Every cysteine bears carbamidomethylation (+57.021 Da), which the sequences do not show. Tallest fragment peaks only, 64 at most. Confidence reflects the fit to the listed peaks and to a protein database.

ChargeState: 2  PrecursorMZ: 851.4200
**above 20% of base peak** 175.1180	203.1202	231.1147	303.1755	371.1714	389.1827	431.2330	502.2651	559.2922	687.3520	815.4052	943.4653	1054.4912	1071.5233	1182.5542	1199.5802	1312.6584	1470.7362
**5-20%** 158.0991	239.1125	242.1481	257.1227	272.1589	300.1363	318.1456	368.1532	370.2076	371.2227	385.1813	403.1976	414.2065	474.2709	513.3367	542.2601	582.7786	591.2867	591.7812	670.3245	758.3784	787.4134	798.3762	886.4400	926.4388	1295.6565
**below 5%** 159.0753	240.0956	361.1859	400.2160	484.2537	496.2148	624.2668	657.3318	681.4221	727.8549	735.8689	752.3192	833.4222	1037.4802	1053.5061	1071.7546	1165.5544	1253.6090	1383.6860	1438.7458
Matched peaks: y1+ (175.1180), y2+ (303.1755), y3+ (431.2330), y4+ (559.2922), y5+ (687.3520), y6+ (815.4052), y7+ (943.4653), y8+ (1071.5233), y9+ (1199.5802), y10+ (1312.6584), y12+ (1470.7362), y12++ (735.8689), b2+ (231.1147), b3+ (318.1456), b4+ (389.1827), b5+ (502.2651), b7+ (758.3784), b8+ (886.4400), y3-NH3+ (414.2065), y4-NH3+ (542.2601), y5-NH3+ (670.3245), y6-NH3+ (798.3762), y7-NH3+ (926.4388), y8-NH3+ (1054.4912), y9-NH3+ (1182.5542), y9-NH3++ (591.7812), b3-H2O+ (300.1363), b4-H2O+ (371.1714), b5-H2O+ (484.2537), a2+ (203.1202), a4+ (361.1859), a5+ (474.2709), int SA (159.0753), int LQ (242.1481), int QQ (257.1227), int SAL (272.1589), int LQQ (370.2076), int QQQ (385.1813), int SALQ (400.2160)
Top candidate: MVSALQQQQQQQQR via the M+1 peak
Conf.: 90%
Elemental formula: C68H117N25O24S; Intensity explained: 87%; Backbone bonds with an ion: 12 of 13; Measured neutral mass: 1700.825 Da (M+1 peak)

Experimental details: The material is from Homo sapiens. Enzyme used for proteolysis: trypsin. The spectra were recorded with HCD fragmentation.